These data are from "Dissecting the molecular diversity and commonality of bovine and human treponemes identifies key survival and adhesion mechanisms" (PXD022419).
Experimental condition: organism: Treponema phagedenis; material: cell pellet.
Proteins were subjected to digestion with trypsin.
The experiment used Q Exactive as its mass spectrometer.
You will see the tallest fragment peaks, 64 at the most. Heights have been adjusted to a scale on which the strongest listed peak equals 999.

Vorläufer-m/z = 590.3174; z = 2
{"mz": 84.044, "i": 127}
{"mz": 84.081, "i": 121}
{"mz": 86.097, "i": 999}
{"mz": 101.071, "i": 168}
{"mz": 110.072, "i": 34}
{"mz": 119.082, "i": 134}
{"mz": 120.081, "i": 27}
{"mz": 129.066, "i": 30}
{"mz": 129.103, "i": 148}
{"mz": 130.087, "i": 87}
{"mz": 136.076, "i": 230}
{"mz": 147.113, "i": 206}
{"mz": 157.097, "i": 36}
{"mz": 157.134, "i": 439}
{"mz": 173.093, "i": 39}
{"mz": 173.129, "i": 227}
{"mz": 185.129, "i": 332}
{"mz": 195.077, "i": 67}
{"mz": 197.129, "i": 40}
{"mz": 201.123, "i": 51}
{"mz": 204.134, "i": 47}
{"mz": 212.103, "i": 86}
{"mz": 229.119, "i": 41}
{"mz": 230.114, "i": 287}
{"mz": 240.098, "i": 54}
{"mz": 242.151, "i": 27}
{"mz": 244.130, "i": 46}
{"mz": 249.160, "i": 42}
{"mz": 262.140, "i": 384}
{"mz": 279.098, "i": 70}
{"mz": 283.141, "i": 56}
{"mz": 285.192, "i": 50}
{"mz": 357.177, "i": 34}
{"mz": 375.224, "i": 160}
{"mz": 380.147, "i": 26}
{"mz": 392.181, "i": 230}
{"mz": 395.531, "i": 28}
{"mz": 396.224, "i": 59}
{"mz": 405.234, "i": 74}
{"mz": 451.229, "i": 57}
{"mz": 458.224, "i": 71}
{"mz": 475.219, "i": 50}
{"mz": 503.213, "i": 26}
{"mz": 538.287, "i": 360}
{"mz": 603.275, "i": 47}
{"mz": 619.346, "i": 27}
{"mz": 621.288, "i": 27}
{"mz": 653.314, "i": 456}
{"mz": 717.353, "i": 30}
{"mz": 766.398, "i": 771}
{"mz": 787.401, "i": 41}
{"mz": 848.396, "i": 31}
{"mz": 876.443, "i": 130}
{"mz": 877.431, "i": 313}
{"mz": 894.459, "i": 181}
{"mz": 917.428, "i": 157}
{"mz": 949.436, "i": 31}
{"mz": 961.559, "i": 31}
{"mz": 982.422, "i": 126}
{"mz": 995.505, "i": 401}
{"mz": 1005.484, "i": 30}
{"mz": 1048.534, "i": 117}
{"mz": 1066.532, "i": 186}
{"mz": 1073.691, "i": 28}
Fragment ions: y(1) 147.11, y(2) 262.14, y(3) 375.22, y(4) 538.29, y(5) 653.31, y(6) 766.40, y(7) 894.46, y(8) 995.51, b(2) 185.13, y(1)-H2O 129.10, y(1)-NH3 130.09, y(2)-H2O 244.13, y(7)-H2O 876.44, y(7)-NH3 877.43, y(9)-H2O 1048.53, b(4)-H2O 396.22, b(7)-H2O 787.40, a(2) 157.13, int. AT 173.09, int. LD-CO 201.12, int. TQ-H2O 212.10, int. LD 229.12, int. TQ 230.11, int. QL 242.15, int. DY 279.10, int. QLD 357.18, int. LDY 392.18, int. TQLD 458.22, Imm-Q-NH3 84.04, Imm-K-NH3 84.08, Imm-L/I 86.10, Imm-Q 101.07, Imm-Y 136.08
Peptide call: LATQLDYIDK
Confidence: secure, 99%
Modifications: none
Chemical formula: C53H86N12O18
Monoisotopic mass: 1178.6183 Da
Explained intensity: 80%
Bond coverage: 8 of 9
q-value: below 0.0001
Measured neutral mass: 1178.620 Da
Order not fixed by the main ion series: L1-A2